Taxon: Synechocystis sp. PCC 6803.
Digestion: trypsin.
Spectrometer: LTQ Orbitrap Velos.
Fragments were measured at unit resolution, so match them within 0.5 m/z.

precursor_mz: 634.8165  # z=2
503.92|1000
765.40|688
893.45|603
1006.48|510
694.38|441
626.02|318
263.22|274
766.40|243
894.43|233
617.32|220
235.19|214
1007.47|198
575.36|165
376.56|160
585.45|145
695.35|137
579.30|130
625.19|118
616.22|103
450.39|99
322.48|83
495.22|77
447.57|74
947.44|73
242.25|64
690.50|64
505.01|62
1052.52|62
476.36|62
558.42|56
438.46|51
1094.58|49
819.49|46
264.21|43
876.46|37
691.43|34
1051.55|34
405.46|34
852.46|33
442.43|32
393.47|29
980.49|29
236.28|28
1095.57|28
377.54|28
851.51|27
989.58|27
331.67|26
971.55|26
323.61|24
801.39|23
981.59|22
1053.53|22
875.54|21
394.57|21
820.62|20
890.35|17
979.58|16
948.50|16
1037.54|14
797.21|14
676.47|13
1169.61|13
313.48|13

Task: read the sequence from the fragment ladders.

The precursor at m/z 634.8165, charge 2+, has a neutral mass of 1267.618 Da.

We read the y series from the C-terminus, starting from water plus a proton (19.018):
y ion 450.39: +431.37 = an unresolved gap
y ion 579.30: +128.91 = E
y ion 694.38: +115.08 = D
y ion 765.40: +71.02 = A
y ion 893.45: +128.05 = K/Q
y ion 1006.48: +113.03 = L/I
y ion 1169.61: +163.13 = Y
From the last y ion to the whole peptide (MH+): 99.02 = V

b series from the N-terminal end, starting value H+ (1.007):
b2 263.22: +262.21 = a gap consistent with D + F, or D + M(+15.99), or M + M, or V + Y
b ion 575.36: +312.14 = maybe R + R
b ion 690.50: +115.14 = D
b ion 819.49: +128.99 = E
b ion 947.44: +127.95 = K/Q
b ion 1094.58: +147.14 = F
MH+ less water exceeds the last b ion by 156.04, corresponding to R

The peptide comes out as VYLQADEQFR, calculated mass 1267.620 Da. The ladders do not distinguish L from I or K from Q.

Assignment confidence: 0.99
Ion assignments:
- 450.39: y3
- 579.30: y4
- 694.38: y5
- 765.40: y6
- 893.45: y7
- 1006.48: y8
- 503.92: y8^2
- 1169.61: y9
- 585.45: y9^2
- 263.22: b2
- 575.36: b5
- 690.50: b6
- 819.49: b7
- 947.44: b8
- 1094.58: b9
- 875.54: y7-H2O
- 876.46: y7-NH3
- 989.58: y8-NH3
- 558.42: b5-NH3
- 801.39: b7-H2O
- 235.19: a2
- 476.36: a4
- 626.02: parent-H2O^2
- 691.43: b6 M+1
- 695.35: y5 M+1
- 766.40: y6 M+1
- 820.62: b7 M+1
- 894.43: y7 M+1
- 948.50: b8 M+1
- 1007.47: y8 M+1
- 1095.57: b9 M+1